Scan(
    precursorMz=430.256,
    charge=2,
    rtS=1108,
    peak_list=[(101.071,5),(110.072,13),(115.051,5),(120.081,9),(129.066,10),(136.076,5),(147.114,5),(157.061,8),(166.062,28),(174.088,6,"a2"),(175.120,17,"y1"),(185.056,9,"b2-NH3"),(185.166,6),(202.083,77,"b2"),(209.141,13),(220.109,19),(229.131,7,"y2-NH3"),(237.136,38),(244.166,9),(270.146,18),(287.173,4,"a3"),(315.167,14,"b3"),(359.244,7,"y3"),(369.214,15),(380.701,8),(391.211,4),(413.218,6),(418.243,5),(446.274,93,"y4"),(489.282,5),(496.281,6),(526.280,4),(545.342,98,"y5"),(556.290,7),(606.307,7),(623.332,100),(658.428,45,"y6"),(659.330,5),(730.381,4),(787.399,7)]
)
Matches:
#1 SNIVSLAR, 0.99
Modifications: none
Molecular formula: C36H66N12O12
Cleavages seen: 5 of 7
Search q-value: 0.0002
Protein match: Citramalate synthase (DVU_1914, Q72AS7)
Location: 340-347
Taxon: Nitratidesulfovibrio vulgaris

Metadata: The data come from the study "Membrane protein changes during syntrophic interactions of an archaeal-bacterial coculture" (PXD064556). Species listed for the study: Nitratidesulfovibrio vulgaris str. Hildenborough and Methanococcus maripaludis S2. The protease used was trypsin. The instrument in this experiment was Orbitrap Exploris 480; ions were fragmented by HCD.